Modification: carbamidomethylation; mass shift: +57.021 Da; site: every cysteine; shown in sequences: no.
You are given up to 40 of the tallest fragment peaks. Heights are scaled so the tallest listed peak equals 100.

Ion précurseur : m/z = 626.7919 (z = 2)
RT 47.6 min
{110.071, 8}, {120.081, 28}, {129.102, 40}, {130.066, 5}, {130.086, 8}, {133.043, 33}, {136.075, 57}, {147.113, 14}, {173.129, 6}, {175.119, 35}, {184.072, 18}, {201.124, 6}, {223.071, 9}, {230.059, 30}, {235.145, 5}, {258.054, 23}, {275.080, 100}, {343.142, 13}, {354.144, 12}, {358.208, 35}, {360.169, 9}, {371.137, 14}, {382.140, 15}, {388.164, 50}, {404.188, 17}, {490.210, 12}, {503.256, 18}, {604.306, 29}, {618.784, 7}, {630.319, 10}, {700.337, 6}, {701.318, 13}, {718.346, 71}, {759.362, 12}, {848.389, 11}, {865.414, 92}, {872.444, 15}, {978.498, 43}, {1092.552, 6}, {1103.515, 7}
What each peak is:
175.12 y1
404.19 y3
503.26 y4
604.31 y5
718.35 y6
865.41 y7
978.50 y8
275.08 b2
388.16 b3
700.34 y6-H2O
701.32 y6-NH3
848.39 y7-NH3
258.05 b2-NH3
371.14 b3-NH3
133.04 a1
360.17 a3
173.13 TV-CO internal
201.12 TV internal
120.08 imm(F)
Peptide: CNLFNTVNDR (confident)
Mods: only the fixed ones; Monoisotopic mass: 1251.5666 Da; Intensity explained: 64%; Backbone bonds with an ion: 7 of 9; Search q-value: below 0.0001; Precursor neutral mass: 1251.569 Da

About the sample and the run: In terms of species, the sample is from Nasonia vitripennis. The protein sample was treated with trypsin for digestion. Instrument | Q Exactive HF.